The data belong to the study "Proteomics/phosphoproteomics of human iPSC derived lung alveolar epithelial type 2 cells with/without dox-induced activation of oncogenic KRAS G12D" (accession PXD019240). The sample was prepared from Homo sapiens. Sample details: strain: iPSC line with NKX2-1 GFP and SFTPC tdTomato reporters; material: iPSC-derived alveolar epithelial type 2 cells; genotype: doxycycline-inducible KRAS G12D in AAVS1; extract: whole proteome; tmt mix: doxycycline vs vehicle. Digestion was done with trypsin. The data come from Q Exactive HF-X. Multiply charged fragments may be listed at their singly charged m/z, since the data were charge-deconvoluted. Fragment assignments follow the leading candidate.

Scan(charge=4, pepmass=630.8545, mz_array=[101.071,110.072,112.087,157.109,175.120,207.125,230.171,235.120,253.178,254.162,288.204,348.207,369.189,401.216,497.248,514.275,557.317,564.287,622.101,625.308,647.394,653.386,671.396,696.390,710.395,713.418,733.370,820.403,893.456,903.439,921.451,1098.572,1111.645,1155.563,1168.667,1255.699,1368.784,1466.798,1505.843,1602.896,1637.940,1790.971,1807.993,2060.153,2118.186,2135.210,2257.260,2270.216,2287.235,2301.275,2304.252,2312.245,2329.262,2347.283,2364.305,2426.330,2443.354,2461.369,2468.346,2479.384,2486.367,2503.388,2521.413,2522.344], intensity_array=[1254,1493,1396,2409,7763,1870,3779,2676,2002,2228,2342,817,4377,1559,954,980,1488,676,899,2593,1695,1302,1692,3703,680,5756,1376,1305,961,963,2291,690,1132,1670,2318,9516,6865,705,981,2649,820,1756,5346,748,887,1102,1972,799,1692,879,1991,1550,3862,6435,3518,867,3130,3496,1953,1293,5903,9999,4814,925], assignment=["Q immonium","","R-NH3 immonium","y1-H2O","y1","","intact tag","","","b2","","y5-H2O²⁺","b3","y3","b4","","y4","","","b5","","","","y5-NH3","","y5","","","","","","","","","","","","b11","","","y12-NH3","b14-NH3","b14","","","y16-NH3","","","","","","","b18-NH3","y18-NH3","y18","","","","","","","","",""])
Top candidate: RPDQQLQGEGK[+229.1629]IIDRRPER, probability 99%
Modifications: a TMT 6/10/11-plex tag on K11
Theoretical neutral mass: 2519.3884 Da
Mass error: +0.2 ppm
Bonds covered: 10 of 18
Measured neutral mass: 2519.389 Da
Stretches of unproven order: L6-K11, I12-D14, P17-E18